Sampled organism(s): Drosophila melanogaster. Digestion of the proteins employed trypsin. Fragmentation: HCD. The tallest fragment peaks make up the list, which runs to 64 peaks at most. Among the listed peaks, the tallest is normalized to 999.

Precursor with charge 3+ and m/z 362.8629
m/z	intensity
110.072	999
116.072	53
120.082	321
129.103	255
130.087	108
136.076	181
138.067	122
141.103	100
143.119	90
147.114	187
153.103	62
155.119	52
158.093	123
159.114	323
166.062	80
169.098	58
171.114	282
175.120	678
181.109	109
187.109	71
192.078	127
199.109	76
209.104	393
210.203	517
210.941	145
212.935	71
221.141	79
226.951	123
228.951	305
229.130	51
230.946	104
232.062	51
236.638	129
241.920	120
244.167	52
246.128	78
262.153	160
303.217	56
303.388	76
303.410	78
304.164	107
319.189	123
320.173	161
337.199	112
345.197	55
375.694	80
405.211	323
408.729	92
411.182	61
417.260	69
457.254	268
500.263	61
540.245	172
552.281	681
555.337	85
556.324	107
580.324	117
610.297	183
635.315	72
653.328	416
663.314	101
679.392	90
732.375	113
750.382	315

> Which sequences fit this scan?
KAHPTFTER (99%)

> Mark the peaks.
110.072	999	immonium H
116.072	53	n/a
120.082	321	immonium F
129.103	255	n/a
130.087	108	n/a
136.076	181	n/a
138.067	122	n/a
141.103	100	n/a
143.119	90	n/a
147.114	187	n/a
153.103	62	n/a
155.119	52	n/a
158.093	123	y1-NH3
159.114	323	n/a
166.062	80	n/a
169.098	58	n/a
171.114	282	int PT-CO
175.120	678	y1
181.109	109	int AH-CO
187.109	71	n/a
192.078	127	n/a
199.109	76	int PT
209.104	393	int AH
210.203	517	n/a
210.941	145	n/a
212.935	71	n/a
221.141	79	n/a
226.951	123	n/a
228.951	305	n/a
229.130	51	n/a
230.946	104	n/a
232.062	51	n/a
236.638	129	n/a
241.920	120	n/a
244.167	52	n/a
246.128	78	n/a
262.153	160	n/a
303.217	56	n/a
303.388	76	n/a
303.410	78	n/a
304.164	107	y2
319.189	123	b3-H2O
320.173	161	b3-NH3
337.199	112	b3
345.197	55	n/a
375.694	80	y6++
405.211	323	y3
408.729	92	n/a
411.182	61	n/a
417.260	69	n/a
457.254	268	n/a
500.263	61	n/a
540.245	172	n/a
552.281	681	y4
555.337	85	n/a
556.324	107	n/a
580.324	117	n/a
610.297	183	n/a
635.315	72	y5-H2O
653.328	416	y5
663.314	101	n/a
679.392	90	n/a
732.375	113	y6-H2O
750.382	315	y6

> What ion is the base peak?
m/z: 110.072 | Ion: immonium H | Description: the immonium ion of histidine

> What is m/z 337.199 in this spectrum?
m/z 337.199 represents b3, namely the first 3 residues (KAH), charge 1+.

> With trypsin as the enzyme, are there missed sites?
1 missed: after K1.

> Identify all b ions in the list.
b3.